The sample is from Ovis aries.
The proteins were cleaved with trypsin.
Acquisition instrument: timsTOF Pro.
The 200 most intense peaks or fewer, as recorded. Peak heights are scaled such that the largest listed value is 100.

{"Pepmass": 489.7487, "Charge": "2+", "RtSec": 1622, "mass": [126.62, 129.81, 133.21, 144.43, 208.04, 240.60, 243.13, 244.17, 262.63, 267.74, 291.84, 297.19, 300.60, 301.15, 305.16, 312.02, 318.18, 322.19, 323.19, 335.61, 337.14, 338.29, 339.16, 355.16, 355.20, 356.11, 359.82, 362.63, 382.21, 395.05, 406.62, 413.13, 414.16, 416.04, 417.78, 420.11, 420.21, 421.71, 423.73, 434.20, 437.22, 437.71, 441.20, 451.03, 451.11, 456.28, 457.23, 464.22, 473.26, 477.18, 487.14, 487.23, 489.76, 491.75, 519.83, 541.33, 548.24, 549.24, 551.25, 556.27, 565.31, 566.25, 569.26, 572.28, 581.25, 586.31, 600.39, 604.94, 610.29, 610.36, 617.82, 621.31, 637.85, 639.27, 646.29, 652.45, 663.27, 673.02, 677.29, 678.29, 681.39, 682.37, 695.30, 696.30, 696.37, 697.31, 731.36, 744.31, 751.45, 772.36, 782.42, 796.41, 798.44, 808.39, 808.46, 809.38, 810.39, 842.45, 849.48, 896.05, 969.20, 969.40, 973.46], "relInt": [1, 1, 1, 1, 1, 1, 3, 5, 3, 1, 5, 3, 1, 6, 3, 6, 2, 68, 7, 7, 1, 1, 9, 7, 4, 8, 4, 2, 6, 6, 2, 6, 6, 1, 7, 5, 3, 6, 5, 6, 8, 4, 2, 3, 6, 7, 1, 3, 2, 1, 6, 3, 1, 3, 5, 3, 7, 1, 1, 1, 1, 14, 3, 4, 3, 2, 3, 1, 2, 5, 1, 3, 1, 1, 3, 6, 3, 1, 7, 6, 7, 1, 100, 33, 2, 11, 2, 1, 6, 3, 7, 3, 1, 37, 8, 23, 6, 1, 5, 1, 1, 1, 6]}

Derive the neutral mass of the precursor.
The calculation (m/z − 1.00728) × 2 returns 977.483 Da.

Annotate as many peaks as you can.
y2 +FR: 322.19
y3 +D: 437.22
y4 +E: 566.25
y5 +E: 695.30
y6 +L: 808.39
y2-NH3: 305.16
y4-H2O: 548.24
y5-H2O: 677.29
LE internal: 243.13
y2 isotope: 323.19
y4-H2O isotope: 549.24
y5-H2O isotope: 678.29
y5 isotope: 696.30
y5 2nd isotope: 697.31

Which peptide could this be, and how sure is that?
GLLEEDFR
Conf.: 0.99